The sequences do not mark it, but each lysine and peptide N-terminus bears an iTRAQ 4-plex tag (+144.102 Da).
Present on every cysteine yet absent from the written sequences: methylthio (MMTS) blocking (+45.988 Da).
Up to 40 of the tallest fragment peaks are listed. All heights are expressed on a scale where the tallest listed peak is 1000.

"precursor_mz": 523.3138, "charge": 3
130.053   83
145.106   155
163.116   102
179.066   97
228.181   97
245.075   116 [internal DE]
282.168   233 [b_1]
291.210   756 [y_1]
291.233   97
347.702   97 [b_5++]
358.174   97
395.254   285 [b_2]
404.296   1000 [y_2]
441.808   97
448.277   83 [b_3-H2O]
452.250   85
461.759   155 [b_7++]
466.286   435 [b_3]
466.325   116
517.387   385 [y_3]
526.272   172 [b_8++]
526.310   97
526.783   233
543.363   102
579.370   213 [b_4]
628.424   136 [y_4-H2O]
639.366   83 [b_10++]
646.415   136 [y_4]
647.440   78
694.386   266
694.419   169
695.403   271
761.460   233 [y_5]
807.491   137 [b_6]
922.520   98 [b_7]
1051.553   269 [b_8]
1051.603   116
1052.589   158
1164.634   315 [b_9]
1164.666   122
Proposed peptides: {"HIALDLDELLK": "99%"}
Chemical formula: C66[13C]6H122N16[15N]2O20; Precursor error: -1.9 ppm; Bonds covered: 10 of 10; Source protein: (thale cress) hypothetical protein (At1g25320, A0A654ECT4); Observed mass: 1566.920 Da; Order taken from the database: none

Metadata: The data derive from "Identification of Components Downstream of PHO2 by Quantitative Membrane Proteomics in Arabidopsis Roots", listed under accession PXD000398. The sample was taken from Arabidopsis thaliana. The study searched for proteins downstream of the ubiquitin-conjugating enzyme PHO2 in Arabidopsis roots. It used iTRAQ-labelled quantitative membrane proteomics, comparing wild type and the pho2 mutant under two phosphate growth conditions, with SCX-fractionated replicate sets. Sample conditions: material: root; fraction: SCX fraction 48. The proteins had been digested by trypsin. Instrument = TripleTOF 5600.